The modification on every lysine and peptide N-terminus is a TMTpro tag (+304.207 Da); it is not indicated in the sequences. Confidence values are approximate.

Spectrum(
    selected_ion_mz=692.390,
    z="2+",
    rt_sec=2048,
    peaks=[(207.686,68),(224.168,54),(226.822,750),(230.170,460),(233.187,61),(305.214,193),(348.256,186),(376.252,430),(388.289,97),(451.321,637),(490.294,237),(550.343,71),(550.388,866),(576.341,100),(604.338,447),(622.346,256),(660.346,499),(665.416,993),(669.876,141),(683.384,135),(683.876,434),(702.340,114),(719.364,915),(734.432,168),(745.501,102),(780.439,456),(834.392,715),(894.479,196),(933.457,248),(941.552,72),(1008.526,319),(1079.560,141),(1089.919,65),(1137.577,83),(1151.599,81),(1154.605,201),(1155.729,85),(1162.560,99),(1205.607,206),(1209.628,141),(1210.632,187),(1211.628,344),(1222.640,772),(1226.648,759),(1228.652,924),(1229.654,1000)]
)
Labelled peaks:
y1+: 451.321
y2+: 550.388
y3+: 665.416
y4+: 780.439
y5+: 894.479
y6+: 1008.526
b1+: 376.252
b2+: 490.294
b3+: 604.338
b4+: 719.364
b5+: 834.392
b6+: 933.457
b4-NH3+: 702.340
a1+: 348.256
a3+: 576.341
precursor-H2O++: 683.384
precursor-NH3++: 683.876
intact tag: 305.214
Candidate: ANNN[Deamidated]DVK
Estimated probability: 99%
Lower-ranked matches: n/a
PTMs: deamidation on N4; Molecular formula: C46[13C]14H100N12[15N]4O20; Monoisotopic mass: 1382.7651 Da; Intensity explained: 49%; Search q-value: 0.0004; Neutral mass: 1382.765 Da

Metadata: The proteins underwent trypsin digestion. Recorded on Orbitrap Fusion Lumos.